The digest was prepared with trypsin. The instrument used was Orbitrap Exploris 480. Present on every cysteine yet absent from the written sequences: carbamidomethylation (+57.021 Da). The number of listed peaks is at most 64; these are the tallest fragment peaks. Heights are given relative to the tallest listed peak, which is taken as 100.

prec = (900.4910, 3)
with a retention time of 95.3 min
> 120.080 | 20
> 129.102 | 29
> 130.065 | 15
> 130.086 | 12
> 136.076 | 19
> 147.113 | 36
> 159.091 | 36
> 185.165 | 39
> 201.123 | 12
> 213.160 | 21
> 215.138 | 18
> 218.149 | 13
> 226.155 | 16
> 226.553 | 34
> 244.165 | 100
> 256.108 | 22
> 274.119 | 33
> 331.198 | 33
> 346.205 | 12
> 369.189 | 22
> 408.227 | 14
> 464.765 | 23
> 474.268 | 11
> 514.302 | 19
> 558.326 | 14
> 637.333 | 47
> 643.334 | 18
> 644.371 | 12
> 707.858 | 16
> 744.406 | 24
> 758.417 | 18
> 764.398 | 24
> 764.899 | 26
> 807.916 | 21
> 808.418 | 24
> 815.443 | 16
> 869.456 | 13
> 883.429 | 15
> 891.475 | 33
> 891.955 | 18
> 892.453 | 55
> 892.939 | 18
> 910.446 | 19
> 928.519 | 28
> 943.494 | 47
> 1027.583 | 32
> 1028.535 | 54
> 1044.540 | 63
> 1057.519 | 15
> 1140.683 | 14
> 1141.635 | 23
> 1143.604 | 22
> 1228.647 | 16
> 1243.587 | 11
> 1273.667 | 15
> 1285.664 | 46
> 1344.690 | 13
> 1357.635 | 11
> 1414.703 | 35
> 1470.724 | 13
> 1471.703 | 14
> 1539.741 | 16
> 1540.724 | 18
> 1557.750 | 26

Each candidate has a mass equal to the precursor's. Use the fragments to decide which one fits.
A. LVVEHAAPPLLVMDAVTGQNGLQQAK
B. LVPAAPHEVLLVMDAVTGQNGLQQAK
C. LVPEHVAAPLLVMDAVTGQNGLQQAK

Option: B; peptide: LVPAAPHEVLLVMDAVTGQNGLQQAK. Counting the matched b and y ions gives 14 for A, 16 for B and 14 for C.

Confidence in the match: high
Next best: LVPAAPHELVLVMDAVTGQNGLQQAK - very low
Labelled peaks, assuming the first:
129.102 y1-H2O
130.086 y1-NH3
147.113 y1
185.165 a2
201.123 y2-NH3
213.160 b2
218.149 y2
346.205 y3
408.227 b8 2+
474.268 y4
514.302 b10 2+
644.371 y6
758.417 y7
815.443 b8
869.456 y8-NH3
943.494 y9
1027.583 b10
1028.535 b20 2+
1044.540 y10
1140.683 b11
1143.604 y11